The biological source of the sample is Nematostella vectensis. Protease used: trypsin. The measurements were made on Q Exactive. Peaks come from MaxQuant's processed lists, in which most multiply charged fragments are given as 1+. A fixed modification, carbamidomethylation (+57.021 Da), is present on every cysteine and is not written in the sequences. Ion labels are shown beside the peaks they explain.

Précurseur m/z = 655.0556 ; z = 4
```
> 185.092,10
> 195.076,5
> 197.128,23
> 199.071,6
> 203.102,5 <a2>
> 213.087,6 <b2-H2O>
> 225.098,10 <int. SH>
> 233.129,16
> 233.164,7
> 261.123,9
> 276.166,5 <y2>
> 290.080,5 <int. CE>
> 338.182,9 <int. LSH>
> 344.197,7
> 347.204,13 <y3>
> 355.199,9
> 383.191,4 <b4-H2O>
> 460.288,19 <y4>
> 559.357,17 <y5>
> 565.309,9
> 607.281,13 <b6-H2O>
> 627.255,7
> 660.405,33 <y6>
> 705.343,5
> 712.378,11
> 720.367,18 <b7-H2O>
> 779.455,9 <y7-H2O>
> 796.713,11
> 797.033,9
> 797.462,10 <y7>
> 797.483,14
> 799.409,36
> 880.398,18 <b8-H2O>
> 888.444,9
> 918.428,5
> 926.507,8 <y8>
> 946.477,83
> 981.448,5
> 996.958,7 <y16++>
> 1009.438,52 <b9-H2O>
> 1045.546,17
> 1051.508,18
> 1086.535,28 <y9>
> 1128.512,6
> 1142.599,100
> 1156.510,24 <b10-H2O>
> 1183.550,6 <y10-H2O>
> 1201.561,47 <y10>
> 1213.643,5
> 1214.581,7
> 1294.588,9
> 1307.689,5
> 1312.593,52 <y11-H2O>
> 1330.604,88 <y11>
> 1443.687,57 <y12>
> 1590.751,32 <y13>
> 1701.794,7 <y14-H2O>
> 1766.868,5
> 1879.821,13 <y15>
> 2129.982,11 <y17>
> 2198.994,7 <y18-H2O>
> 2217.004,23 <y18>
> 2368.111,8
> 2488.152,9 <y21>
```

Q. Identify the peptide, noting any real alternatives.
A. ETGLSHLCEFIEDCEHTVLATR (prob. 99%)

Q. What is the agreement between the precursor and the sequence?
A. Computed m/z 655.0560, giving -0.6 ppm error.

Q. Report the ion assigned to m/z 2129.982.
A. You are looking at y17 at m/z 2129.982, which corresponds to the last 17 residues (HLCEFIEDCEHTVLATR), charge 1+.

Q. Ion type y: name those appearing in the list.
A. y2, y3, y4, y5, y6, y7, y8, y9, y10, y11, y12, y13, y15, y16, y17, y18 and y21.

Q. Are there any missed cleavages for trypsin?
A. None were missed.